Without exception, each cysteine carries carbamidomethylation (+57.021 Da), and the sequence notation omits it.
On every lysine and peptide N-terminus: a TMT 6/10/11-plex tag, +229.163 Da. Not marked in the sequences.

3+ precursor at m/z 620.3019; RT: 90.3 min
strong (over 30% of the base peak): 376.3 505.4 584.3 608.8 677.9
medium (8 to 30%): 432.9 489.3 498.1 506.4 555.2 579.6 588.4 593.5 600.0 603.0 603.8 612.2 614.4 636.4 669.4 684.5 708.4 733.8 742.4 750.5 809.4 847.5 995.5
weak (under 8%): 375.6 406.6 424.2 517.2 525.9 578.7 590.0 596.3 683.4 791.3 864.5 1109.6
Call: AM(ox)EMTWNNMEK
P(correct): 0.70
Next best: AMEM(ox)TWNNMEK (confidence 0.25)
Same sequence; the site is what is uncertain.
Protein: Nucleolar transcription factor 1 (UBTF, P17480); Protein positions: 514-524; Species: Homo sapiens; Neutral mass: 1857.884 Da
Annotated peaks (best match):
ion	m/z
b9++	677.9
y2	505.4
y1	376.3
b5	809.4
b8++	612.2
y3	636.4
b6-H2O++	489.3
b6	995.5
b10++	742.4
b4	708.4
precursor-H2O+++	614.4
y4	750.5
b6++	498.1
y5++	432.9
y2 isotope	506.4
y5-NH3	847.5
b7++	555.2
y6++	525.9
y5	864.5
b7	1109.6
b5-H2O	791.3

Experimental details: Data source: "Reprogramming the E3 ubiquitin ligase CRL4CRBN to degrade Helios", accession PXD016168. The sample material stems from Homo sapiens. Sample conditions: run type: fraction series; strain: Jurkat; material: cells; health: T-cell acute lymphoblastic leukemia cell line; time: 4 hours; tmt channels: vehicle (DMSO) x3, ALV1 1 µM, ALV2 1 µM; fraction: 24. Digestion protease: trypsin. Instrument and fragmentation method: Orbitrap Fusion Lumos, CID. The fragment scans are low resolution (about ±0.5 m/z).